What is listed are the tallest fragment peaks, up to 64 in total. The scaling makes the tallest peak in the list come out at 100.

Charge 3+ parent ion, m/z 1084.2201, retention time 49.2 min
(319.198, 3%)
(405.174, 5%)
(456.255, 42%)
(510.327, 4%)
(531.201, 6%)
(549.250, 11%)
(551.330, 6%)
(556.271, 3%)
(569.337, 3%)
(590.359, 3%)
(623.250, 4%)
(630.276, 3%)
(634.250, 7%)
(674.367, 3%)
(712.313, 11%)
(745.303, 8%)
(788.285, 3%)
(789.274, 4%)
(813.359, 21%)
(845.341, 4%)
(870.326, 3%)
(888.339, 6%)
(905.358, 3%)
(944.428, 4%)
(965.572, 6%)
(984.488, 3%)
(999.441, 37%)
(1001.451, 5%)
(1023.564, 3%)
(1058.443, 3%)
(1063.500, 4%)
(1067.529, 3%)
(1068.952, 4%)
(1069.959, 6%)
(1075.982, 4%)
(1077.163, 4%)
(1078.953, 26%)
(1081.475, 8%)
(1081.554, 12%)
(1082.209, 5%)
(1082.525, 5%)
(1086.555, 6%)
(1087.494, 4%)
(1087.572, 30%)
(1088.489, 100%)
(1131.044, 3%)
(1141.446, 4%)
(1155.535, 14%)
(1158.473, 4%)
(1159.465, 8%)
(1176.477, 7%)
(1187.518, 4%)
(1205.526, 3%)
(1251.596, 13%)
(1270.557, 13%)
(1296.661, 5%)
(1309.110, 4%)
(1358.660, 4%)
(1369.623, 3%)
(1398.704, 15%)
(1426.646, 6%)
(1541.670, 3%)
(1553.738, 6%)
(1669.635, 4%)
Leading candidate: SQSGPVDATTSSSPLSDSPSGNLISPVLIPPSR (60%)
Explained peaks:
y4	456.255
y5-H2O	551.330
b6	556.271
y5	569.337
b10	944.428
y9	965.572
y20 2+	1023.564
b13-H2O	1187.518
b13	1205.526

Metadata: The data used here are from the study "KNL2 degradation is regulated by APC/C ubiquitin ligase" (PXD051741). The sample under study is from Arabidopsis thaliana. Conditions of this sample: extract: IgG bead affinity purification, in-gel tryptic digest. The protease used was trypsin. The mass spectrometer used for acquisition was maXis.